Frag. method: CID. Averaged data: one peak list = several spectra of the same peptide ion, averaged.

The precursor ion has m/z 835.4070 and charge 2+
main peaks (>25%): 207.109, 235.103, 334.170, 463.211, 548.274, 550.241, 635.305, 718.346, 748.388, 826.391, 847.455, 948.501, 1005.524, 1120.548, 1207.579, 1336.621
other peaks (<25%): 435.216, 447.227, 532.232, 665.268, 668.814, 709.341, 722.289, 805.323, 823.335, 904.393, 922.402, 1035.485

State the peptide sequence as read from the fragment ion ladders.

The precursor sits at m/z 835.4070 with charge 2+, so the neutral mass is 1668.799 Da.

y ions in order from the C-terminus, measured from water plus a proton (19.018):
y ion 447.227: +428.209 = a gap that this step does not resolve
y ion 548.274: +101.047 = T
y ion 635.305: +87.031 = S
y ion 748.388: +113.083 = L/I
y ion 847.455: +99.067 = V
y ion 948.501: +101.046 = T
y ion 1005.524: +57.023 = G
y ion 1120.548: +115.024 = perhaps D
y ion 1207.579: +87.031 = S
y ion 1336.621: +129.042 = E
Gap between the last y ion and the whole peptide (MH+): 333.19 = a gap that this step does not resolve

b series read N-terminus first; origin at a proton (1.007):
b2 235.103: +234.096 = a gap, perhaps A + Y, or F + S, or H + P
b3 334.170: +99.067 = V
b4 463.211: +129.041 = E
b5 550.241: +87.030 = S
b6 665.268: +115.027 = perhaps D
b7 722.289: +57.021 = G
b8 823.335: +101.046 = T
b9 922.402: +99.067 = V
b10 1035.485: +113.083 = L/I

Together the steps give <234.096>VES<115.027>GTVLST<428.209>, with each open stretch written as its mass. Any L could be I.

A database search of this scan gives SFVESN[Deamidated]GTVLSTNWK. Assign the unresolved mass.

234.096 = SF (calculated 234.100)
115.027 = N[Deamidated] (calculated 115.027)
428.209 = NWK (calculated 428.217)
The peptide's calculated mass is 1668.800 Da.

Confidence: 99%
Ions assigned: y5 635.305, y6 748.388, y11 1207.579, y10 1120.548, b4 463.211, b3 334.170, y7 847.455, y13^2 718.346, b2 235.103, y12 1336.621, y9 1005.524, y4 548.274, prec-18^2 826.391, y8 948.501, b5 550.241, a2 207.109, b8 823.335, b9-18 904.393, y13-18^2 709.341, y3 447.227, y12^2 668.814, b9 922.402, b8-18 805.323, b6 665.268, b10 1035.485, a4 435.216, b5-18 532.232, b7 722.289